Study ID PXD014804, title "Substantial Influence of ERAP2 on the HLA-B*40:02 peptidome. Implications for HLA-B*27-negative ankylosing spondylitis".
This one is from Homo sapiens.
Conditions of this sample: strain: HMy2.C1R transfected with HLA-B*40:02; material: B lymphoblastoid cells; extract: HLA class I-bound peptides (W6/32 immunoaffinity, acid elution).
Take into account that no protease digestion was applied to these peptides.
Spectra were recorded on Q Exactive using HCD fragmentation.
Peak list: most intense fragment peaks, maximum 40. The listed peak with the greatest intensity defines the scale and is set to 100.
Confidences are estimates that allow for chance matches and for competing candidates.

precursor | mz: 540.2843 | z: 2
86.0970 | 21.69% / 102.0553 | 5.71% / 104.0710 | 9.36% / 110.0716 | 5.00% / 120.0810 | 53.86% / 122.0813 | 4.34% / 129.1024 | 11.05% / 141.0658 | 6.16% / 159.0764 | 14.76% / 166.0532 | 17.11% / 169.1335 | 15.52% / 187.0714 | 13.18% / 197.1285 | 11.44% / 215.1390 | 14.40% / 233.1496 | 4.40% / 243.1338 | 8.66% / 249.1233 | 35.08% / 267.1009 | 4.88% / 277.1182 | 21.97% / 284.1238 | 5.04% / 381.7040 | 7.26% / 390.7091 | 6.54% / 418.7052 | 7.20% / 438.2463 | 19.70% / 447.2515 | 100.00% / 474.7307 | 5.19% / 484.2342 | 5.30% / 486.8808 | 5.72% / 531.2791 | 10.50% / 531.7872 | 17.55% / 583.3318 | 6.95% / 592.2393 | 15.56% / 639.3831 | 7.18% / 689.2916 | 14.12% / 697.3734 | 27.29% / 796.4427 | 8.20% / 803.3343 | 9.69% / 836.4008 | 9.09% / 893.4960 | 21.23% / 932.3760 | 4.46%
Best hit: GEPVNGRHTL
Confidence: 0.99
PTMs: none
Molecular formula: C45H74N16O15
Calculated monoisotopic mass: 1078.5520 Da
Cleavages seen: 5 of 9
Source protein: Endothelin-converting enzyme 1 (ECE1, P42892)
Protein's organism: Homo sapiens
Neutral mass: 1078.554 Da
Stretches of unproven order: G1-E2, G6-H8, T9-L10
Fragment annotation:
86.0970 | 21.69% "imm L/I" / 102.0553 | 5.71% "imm E" / 104.0710 | 9.36% "?" / 110.0716 | 5.00% "imm H" / 120.0810 | 53.86% "?" / 122.0813 | 4.34% "?" / 129.1024 | 11.05% "?" / 141.0658 | 6.16% "?" / 159.0764 | 14.76% "a2" / 166.0532 | 17.11% "?" / 169.1335 | 15.52% "internal PV-CO" / 187.0714 | 13.18% "b2" / 197.1285 | 11.44% "internal PV" / 215.1390 | 14.40% "y2-H2O" / 233.1496 | 4.40% "y2" / 243.1338 | 8.66% "?" / 249.1233 | 35.08% "?" / 267.1009 | 4.88% "?" / 277.1182 | 21.97% "?" / 284.1238 | 5.04% "b3" / 381.7040 | 7.26% "?" / 390.7091 | 6.54% "?" / 418.7052 | 7.20% "?" / 438.2463 | 19.70% "y8-H2O^2" / 447.2515 | 100.00% "y8^2" / 474.7307 | 5.19% "?" / 484.2342 | 5.30% "?" / 486.8808 | 5.72% "?" / 531.2791 | 10.50% "prec-H2O^2" / 531.7872 | 17.55% "?" / 583.3318 | 6.95% "y5" / 592.2393 | 15.56% "?" / 639.3831 | 7.18% "?" / 689.2916 | 14.12% "?" / 697.3734 | 27.29% "y6" / 796.4427 | 8.20% "y7" / 803.3343 | 9.69% "?" / 836.4008 | 9.09% "?" / 893.4960 | 21.23% "y8" / 932.3760 | 4.46% "?"
Probable second peptide in the scan: FENPHTSTM(+15.99), charge 2, m/z 540.23; its peaks: y1 166.0532, y2 267.1009, b2 277.1182, y5 592.2393, y6 689.2916, y7 803.3343, y8 932.3760